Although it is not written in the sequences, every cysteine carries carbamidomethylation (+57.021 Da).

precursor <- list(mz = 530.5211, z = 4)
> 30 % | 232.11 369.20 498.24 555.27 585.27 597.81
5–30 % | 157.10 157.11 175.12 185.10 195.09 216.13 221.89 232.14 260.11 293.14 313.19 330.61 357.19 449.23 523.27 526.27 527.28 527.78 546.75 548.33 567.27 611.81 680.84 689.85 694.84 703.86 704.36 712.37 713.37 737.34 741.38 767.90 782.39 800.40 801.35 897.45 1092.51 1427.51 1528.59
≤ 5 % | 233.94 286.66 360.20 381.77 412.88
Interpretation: RQMRPYYNLPSKSEHGR (confidence 99%)
Error: +0.6 ppm; Share of listed intensity explained: 73%; Bond coverage: 10 of 16; Organism: Leishmania tarentolae; Precursor neutral mass: 2118.055 Da; Stretches of unproven order: R1-R4, P5-N8
Fragment ions: y1 (175.12) | y2 (232.14) | y3 (369.20) | y3++ (185.10) | y4 (498.24) | y5 (585.27) | y5++ (293.14) | y6 (713.37) | y6++ (357.19) | y7 (800.40) | y8++ (449.23) | b4++ (286.66) | b8++ (555.27) | b9++ (611.81) | b11++ (703.86) | b12++ (767.90) | y1-H2O (157.11) | y5-H2O (567.27) | y7-H2O (782.39) | b8-NH3 (1092.51) | b8-NH3++ (546.75) | b11-H2O++ (694.84) | prec-NH3++++ (526.27) | int(HG) (195.09) | int(SK) (216.13) | int(QM-CO) (232.11) | int(QM) (260.11) | int(PSK) (313.19) | b11++ isotope (704.36)

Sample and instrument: The study's record names Leishmania tarentolae and Trypanosoma cruzi cruzi. enzyme=trypsin. Instrument: Q Exactive.